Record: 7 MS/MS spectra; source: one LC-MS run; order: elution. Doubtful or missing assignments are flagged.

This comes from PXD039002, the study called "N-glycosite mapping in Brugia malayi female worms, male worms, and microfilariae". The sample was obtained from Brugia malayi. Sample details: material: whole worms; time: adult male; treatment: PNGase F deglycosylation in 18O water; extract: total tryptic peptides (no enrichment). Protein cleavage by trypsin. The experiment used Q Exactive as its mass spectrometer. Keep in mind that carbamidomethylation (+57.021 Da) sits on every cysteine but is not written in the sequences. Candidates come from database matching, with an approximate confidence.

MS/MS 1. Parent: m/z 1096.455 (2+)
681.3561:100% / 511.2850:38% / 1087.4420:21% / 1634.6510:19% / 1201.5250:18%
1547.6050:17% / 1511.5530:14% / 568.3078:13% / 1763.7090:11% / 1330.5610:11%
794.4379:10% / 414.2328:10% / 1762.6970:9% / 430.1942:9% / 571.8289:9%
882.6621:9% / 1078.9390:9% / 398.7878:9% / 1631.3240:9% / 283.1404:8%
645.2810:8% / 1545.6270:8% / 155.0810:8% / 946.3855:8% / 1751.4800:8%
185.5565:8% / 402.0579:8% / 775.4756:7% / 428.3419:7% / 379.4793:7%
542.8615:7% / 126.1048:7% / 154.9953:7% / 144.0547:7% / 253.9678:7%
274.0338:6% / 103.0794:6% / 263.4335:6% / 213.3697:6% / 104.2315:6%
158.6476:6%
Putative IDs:
1. ATQEGASGCESCCLP[Oxidation]GPP[Oxidation]GPK (prob. 70%)
Peak annotations:
155.08	b_2-H2O
283.14	b_3-H2O
414.23	y_4
430.19	b_4
511.29	y_5
568.31	y_6
645.28	b_7
681.36	y_7
794.44	y_8
946.39	y_18²⁺
1087.44	parent-H2O²⁺
1201.53	y_11
1330.56	y_12
1511.55	b_14
1547.61	y_14
1634.65	y_15
1762.70	y_17
1763.71	y_17 13C

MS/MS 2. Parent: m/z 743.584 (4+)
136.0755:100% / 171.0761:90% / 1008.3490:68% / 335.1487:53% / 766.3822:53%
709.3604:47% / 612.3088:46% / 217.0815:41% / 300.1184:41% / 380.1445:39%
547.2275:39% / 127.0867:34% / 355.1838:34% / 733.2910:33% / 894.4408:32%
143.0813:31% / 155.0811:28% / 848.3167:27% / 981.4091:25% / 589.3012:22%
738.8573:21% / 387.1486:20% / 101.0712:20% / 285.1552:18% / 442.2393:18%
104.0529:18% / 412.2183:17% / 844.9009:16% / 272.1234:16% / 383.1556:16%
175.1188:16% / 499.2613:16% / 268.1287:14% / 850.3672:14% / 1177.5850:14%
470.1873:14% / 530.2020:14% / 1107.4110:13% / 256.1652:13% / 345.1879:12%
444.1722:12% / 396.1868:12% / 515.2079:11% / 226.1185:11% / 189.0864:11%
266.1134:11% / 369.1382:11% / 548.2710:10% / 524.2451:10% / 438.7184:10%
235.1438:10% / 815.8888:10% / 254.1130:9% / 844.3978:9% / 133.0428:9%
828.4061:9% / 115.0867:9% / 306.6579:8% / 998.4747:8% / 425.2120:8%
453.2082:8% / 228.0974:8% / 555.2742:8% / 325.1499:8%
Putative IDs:
1. GPQGPP[Oxidation]GDAGMP[Oxidation]GTDGAP[Oxidation]GEP[Oxidation]GIQGPP[Oxidation]GPP[Oxidation]GR (prob. 30%)
2. GPQGP[Oxidation]PGDAGMP[Oxidation]GTDGAP[Oxidation]GEP[Oxidation]GIQGPP[Oxidation]GPP[Oxidation]GR (prob. 10%)
The fragments leave the site open.
Peak annotations, assuming the first:
101.07	imm. Q
104.05	imm. M
127.09	a_2
155.08	b_2
175.12	y_1
254.11	internal P[Oxidation]GT-H2O
266.11	b_3-NH3
268.13	internal GPP[Oxidation]
272.12	internal P[Oxidation]GT
300.12	internal P[Oxidation]GE
306.66	y_6²⁺
325.15	internal GPP[Oxidation]G
345.19	y_3
355.18	y_7²⁺
383.16	internal PP[Oxidation]GD
387.15	internal P[Oxidation]GTD
396.19	internal QGPP[Oxidation]
412.22	internal P[Oxidation]GIQ
425.21	y_4-NH3
442.24	y_4
444.17	internal P[Oxidation]GTDG
470.19	internal P[Oxidation]GEP[Oxidation]G
499.26	y_5
515.21	internal P[Oxidation]GTDGA
589.30	y_12²⁺
612.31	y_6
709.36	y_7
738.86	y_15²⁺
766.38	y_8
850.37	b_10
894.44	y_9
981.41	b_11
1177.59	y_12

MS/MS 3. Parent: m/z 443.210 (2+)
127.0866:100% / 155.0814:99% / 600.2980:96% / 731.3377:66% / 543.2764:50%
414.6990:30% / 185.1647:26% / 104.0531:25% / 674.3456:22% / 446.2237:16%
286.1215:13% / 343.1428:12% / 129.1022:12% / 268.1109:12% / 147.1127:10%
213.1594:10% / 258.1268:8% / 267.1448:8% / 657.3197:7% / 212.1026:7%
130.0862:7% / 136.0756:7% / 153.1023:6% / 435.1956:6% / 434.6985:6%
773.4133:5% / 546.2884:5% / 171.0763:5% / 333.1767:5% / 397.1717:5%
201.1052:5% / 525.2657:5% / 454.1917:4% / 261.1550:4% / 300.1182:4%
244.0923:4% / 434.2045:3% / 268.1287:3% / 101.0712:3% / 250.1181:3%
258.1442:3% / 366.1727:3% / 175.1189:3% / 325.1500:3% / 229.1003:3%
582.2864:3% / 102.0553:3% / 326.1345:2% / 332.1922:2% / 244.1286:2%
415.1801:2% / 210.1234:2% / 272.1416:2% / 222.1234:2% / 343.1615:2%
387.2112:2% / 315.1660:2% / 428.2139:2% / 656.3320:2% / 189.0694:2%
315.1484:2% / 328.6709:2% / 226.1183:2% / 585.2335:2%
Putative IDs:
1. GPMGPP[Oxidation]GEK (prob. 75%)
Peak annotations:
102.06	imm. E
104.05	imm. M
127.09	a_2
129.10	y_1-H2O
130.09	y_1-NH3
147.11	y_1
155.08	b_2
171.08	internal P[Oxidation]G
189.07	internal MG
201.11	internal PM-CO
229.10	internal PM
258.13	a_3
258.14	y_2-H2O
268.11	b_3-H2O
268.13	internal GPP[Oxidation]
272.14	y_5²⁺
286.12	b_3
300.12	internal P[Oxidation]GE
315.15	a_4
315.17	y_3-H2O
325.15	internal GPP[Oxidation]G
333.18	y_3
343.14	b_4
366.17	y_7²⁺
397.17	internal PP[Oxidation]GE
414.70	y_8²⁺
428.21	y_4-H2O
434.20	parent-H2O²⁺
434.70	parent-NH3²⁺
446.22	y_4
525.27	y_5-H2O
543.28	y_5
582.29	y_6-H2O
600.30	y_6
731.34	y_7

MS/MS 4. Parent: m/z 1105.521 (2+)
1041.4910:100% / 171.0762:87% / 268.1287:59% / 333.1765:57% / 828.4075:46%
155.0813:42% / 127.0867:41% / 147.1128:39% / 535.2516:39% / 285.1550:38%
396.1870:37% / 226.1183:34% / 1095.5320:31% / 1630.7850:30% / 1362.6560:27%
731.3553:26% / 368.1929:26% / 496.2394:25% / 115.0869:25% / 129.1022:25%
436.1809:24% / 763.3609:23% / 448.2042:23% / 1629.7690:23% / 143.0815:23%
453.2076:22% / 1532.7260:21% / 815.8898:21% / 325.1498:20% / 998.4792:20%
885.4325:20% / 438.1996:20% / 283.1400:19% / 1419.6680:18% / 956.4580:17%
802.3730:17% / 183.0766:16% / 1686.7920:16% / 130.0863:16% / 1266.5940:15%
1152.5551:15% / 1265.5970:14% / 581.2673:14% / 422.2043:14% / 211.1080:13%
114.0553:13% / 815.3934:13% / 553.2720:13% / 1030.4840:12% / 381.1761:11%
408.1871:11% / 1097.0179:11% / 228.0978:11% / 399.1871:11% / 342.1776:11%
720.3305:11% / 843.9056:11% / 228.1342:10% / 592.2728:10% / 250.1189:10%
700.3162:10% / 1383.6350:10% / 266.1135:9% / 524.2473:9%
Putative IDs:
1. GAP[Oxidation]GPQGPP[Oxidation]GPP[Oxidation]GPP[Oxidation]GPP[Oxidation]GLDGEK (prob. 40%)
2. GAPGP[Oxidation]QGPP[Oxidation]GPP[Oxidation]GPP[Oxidation]GPP[Oxidation]GLDGEK (prob. 35%)
The fragments leave the site open.
Peak annotations, assuming the first:
127.09	internal GP-CO
129.10	y_1-H2O
130.09	y_1-NH3
143.08	internal P[Oxidation]G-CO
147.11	y_1
155.08	internal GP
171.08	internal P[Oxidation]G
211.11	internal PP[Oxidation]
226.12	internal PQ
268.13	internal P[Oxidation]GP
283.14	internal GPQ
325.15	internal GPP[Oxidation]G
333.18	y_3
368.19	a_5
381.18	internal P[Oxidation]GPP[Oxidation]
396.19	b_5
399.19	internal P[Oxidation]GLD
438.20	internal P[Oxidation]GPP[Oxidation]G
448.20	y_4
453.21	internal P[Oxidation]GPQG
496.24	internal PP[Oxidation]GLD
524.25	b_6
535.25	internal PP[Oxidation]GPP[Oxidation]G
553.27	a_7
581.27	b_7
731.36	y_7
815.39	y_17²⁺
815.89	y_17²⁺ 13C
828.41	y_8
843.91	y_18²⁺
885.43	y_9
956.46	y_20²⁺
998.48	y_10
1041.49	y_22²⁺
1095.53	y_11
1097.02	parent-NH3²⁺
1152.56	y_12
1265.60	y_13
1266.59	y_13 13C
1362.66	y_14
1419.67	y_15
1532.73	y_16
1629.77	y_17
1630.79	y_17 13C
1686.79	y_18

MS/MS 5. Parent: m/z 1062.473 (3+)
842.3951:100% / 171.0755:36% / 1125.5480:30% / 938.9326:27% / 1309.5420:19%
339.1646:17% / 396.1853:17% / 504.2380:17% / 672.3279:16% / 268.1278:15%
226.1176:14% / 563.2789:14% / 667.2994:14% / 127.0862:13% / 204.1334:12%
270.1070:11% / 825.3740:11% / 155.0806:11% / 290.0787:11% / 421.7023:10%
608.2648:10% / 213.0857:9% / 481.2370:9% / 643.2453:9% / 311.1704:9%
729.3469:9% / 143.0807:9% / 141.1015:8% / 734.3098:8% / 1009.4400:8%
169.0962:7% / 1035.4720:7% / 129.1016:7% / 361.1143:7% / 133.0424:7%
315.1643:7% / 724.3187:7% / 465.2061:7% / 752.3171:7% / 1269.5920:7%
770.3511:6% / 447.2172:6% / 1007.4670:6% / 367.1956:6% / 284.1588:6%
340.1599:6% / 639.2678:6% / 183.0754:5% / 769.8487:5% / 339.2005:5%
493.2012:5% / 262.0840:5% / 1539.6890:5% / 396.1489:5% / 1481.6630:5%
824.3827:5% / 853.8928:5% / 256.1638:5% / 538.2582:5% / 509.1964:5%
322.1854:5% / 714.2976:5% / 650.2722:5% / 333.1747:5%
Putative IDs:
1. CEAGPAGPP[Oxidation]GVNGEP[Oxidation]GPAGPDGSP[Oxidation]GLP[Oxidation]GPAGNEGK (prob. 65%)
Peak annotations:
127.09	internal GP-CO
129.10	y_1-H2O
133.04	a_1
141.10	internal PA-CO
143.08	internal P[Oxidation]G-CO
155.08	internal GP
169.10	internal PA
171.08	internal P[Oxidation]G
204.13	y_2
213.09	internal PD
226.12	internal AGP
262.08	a_2
268.13	internal GPP[Oxidation]
270.11	internal GPD
284.16	internal P[Oxidation]GL
290.08	b_2
315.16	y_3-H2O
333.17	y_3
339.16	internal AGPP[Oxidation]
340.16	internal PAGN
361.11	b_3
367.20	internal PP[Oxidation]GV
396.19	internal P[Oxidation]GPAG
421.70	y_9²⁺
447.22	y_4
481.24	internal PP[Oxidation]GVN
504.24	y_5
538.26	internal PP[Oxidation]GVNG
563.28	y_12²⁺
643.25	b_7
672.33	y_7
729.35	y_8
769.85	y_17²⁺
770.35	y_17²⁺ 13C
824.38	y_9-H2O
825.37	y_9-NH3
842.40	y_9
853.89	y_19²⁺
938.93	y_21²⁺
1009.44	b_11
1125.55	y_12
1269.59	y_14
1309.54	b_14
1481.66	y_16

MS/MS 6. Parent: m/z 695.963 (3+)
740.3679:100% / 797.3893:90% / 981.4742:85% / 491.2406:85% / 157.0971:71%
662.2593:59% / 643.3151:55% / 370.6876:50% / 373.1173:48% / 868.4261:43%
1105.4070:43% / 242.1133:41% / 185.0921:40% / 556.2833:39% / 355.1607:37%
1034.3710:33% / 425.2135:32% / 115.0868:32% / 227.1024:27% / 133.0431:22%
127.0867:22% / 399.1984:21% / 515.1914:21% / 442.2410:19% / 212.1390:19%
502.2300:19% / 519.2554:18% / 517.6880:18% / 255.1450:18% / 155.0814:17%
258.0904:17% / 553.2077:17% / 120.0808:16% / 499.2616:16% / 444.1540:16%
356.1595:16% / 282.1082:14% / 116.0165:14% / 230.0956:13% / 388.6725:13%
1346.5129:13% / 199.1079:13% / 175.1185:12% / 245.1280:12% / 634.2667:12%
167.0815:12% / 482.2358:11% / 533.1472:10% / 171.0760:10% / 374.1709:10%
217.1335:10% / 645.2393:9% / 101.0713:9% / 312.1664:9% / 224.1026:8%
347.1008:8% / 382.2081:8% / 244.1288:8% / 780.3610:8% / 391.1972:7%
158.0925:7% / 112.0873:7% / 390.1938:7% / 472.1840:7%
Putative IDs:
1. FPEQCPCDAP[Oxidation]AGPSGGP[Oxidation]GPR (prob. 75%)
Peak annotations:
101.07	imm. Q
112.09	imm. R-NH3
120.08	imm. F
127.09	internal GP-CO
133.04	imm. C(cam)
155.08	internal GP
157.10	internal AP[Oxidation]-CO
158.09	y_1-NH3
171.08	internal GP[Oxidation]
175.12	y_1
185.09	internal AP[Oxidation]
199.11	internal PE-CO
217.13	a_2
227.10	internal PE
230.10	internal CP-CO
242.11	internal P[Oxidation]AG
245.13	b_2
255.15	y_2-NH3
258.09	internal CP
312.17	y_3-NH3
347.10	internal CDA
355.16	internal PEQ
356.16	b_3-H2O
370.69	y_8²⁺
373.12	internal PCD
374.17	b_3
390.19	y_9-H2O²⁺
399.20	y_9²⁺
425.21	y_4-NH3
442.24	y_4
444.15	internal PCDA
482.24	y_5-NH3
491.24	y_11²⁺
499.26	y_5
502.23	b_4
515.19	internal PEQC
533.15	internal CPCD
556.28	y_6
634.27	a_5
643.32	y_7
645.24	b_5-NH3
662.26	b_5
740.37	y_8
780.36	y_9-NH3
797.39	y_9
868.43	y_10
981.47	y_11
1034.37	b_8
1105.41	b_9
1346.51	b_12

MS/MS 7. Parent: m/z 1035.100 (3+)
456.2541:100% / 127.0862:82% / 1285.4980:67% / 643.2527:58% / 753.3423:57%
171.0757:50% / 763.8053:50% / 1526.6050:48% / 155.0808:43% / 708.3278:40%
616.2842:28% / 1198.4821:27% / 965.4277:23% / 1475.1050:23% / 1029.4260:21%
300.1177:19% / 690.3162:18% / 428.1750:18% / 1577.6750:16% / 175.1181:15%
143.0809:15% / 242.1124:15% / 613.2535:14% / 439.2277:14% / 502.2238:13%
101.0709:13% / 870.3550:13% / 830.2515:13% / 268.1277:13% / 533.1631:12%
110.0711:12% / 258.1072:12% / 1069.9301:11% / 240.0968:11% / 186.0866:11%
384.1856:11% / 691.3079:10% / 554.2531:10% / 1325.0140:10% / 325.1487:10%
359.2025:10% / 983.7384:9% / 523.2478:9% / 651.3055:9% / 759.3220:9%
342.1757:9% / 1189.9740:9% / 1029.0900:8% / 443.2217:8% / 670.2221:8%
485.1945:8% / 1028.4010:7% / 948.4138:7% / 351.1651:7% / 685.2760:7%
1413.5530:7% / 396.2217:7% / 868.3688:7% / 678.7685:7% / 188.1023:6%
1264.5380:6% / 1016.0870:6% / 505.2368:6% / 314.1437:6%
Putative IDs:
1. GPP[Oxidation]GPTGQP[Oxidation]GSP[Oxidation]GEQGQP[Oxidation]GAP[Oxidation]GSCDHCPP[Oxidation]AR (prob. 75%)
Peak annotations:
101.07	imm. Q
110.07	imm. H
127.09	a_2
143.08	internal P[Oxidation]G-CO
155.08	b_2
171.08	internal P[Oxidation]G
175.12	y_1
186.09	internal GQ
240.10	internal EQ-H2O
242.11	internal QP[Oxidation]
258.11	internal EQ
268.13	b_3
300.12	internal P[Oxidation]GE
314.14	internal QGQ
325.15	b_4
342.18	y_3-NH3
359.20	y_3
384.19	internal PTGQ
428.18	internal P[Oxidation]GEQ
439.23	y_4-NH3
456.25	y_4
485.19	internal P[Oxidation]GEQG
505.24	b_6-H2O
523.25	b_6
533.16	internal P[Oxidation]GSCD
554.25	internal P[Oxidation]GPTGQ
613.25	internal P[Oxidation]GEQGQ
616.28	y_5
643.25	y_11²⁺
670.22	internal P[Oxidation]GSCDH
678.77	y_12²⁺
690.32	b_8-H2O
691.31	b_8-NH3
708.33	b_8
753.34	y_6
763.81	y_14²⁺
868.37	y_7
965.43	b_11
983.74	y_29³⁺
1016.09	y_30³⁺
1028.40	y_8
1029.09	parent-H2O³⁺
1029.43	parent-NH3³⁺
1069.93	y_20²⁺
1189.97	y_23-NH3²⁺
1198.48	y_23²⁺
1264.54	b_14
1285.50	y_11
1413.55	y_13
1475.11	y_29²⁺
1526.61	y_14
1577.68	b_17